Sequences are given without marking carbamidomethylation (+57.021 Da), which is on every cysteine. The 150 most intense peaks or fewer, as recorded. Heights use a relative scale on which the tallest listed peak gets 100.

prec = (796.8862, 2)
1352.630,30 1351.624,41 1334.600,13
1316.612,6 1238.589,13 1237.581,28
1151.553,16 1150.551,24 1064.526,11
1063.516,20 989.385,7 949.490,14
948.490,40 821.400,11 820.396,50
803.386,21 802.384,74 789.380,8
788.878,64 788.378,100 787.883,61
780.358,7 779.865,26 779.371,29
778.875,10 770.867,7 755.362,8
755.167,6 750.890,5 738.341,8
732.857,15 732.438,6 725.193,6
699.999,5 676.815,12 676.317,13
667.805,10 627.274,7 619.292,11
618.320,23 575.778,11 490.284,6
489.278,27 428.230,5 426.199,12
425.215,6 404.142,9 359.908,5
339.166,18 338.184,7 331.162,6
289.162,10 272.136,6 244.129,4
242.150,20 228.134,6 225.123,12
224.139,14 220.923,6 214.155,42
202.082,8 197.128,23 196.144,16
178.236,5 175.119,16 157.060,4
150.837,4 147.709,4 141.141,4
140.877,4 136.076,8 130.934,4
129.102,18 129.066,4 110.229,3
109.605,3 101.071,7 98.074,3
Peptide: QLNSSDKW[Oxidation]ESINR (90%)
PTMs: oxidation on W8
Precursor mass error: -0.8 ppm
Bond coverage: 11 of 12
Precursor neutral mass: 1591.758 Da
Annotated peaks:
* 175.119 = y1
* 289.162 = y2
* 489.278 = y4
* 618.320 = y5
* 820.396 = y6
* 948.490 = y7
* 1063.516 = y8
* 1150.551 = y9
* 575.778 = y9(2+)
* 1237.581 = y10
* 619.292 = y10(2+)
* 1351.624 = y11
* 676.317 = y11(2+)
* 732.857 = y12(2+)
* 242.150 = b2
* 272.136 = y2-NH3
* 802.384 = y6-H2O
* 1334.600 = y11-NH3
* 667.805 = y11-NH3(2+)
* 224.139 = b2-H2O
* 225.123 = b2-NH3
* 338.184 = b3-H2O
* 339.166 = b3-NH3
* 425.215 = b4-H2O
* 426.199 = b4-NH3
* 627.274 = b6-H2O
* 755.362 = b7-H2O
* 101.071 = a1
* 214.155 = a2
* 787.883 = precursor-H2O(2+)
* 788.378 = precursor-NH3(2+)
* 202.082 = internal NS
* 228.134 = internal LN
* 244.129 = internal DK
* 331.162 = internal SDK
* 404.142 = internal NSSD
* 490.284 = y4 isotope
* 676.815 = y11(2+) isotope
* 788.878 = precursor-NH3(2+) isotope
* 789.380 = precursor-NH3(2+) 2nd isotope
* 803.386 = y6-H2O isotope
* 821.400 = y6 isotope
* 949.490 = y7 isotope
* 1064.526 = y8 isotope
* 1151.553 = y9 isotope
* 1238.589 = y10 isotope
* 1352.630 = y11 isotope

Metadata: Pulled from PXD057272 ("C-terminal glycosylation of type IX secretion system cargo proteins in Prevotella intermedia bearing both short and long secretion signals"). Sample origin: Prevotella intermedia ATCC 25611 = DSM 20706. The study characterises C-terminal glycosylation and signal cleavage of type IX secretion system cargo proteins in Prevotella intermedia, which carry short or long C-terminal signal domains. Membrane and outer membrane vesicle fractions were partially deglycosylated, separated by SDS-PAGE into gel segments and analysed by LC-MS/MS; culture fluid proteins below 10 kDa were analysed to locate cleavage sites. The sample: strain: ATCC 25611; medium: brain-heart infusion and tryptic soy broth with hemin, vitamin K and cysteine; time: 24 h growth. Digestion protease: trypsin. Spectra were acquired on Orbitrap Fusion Lumos.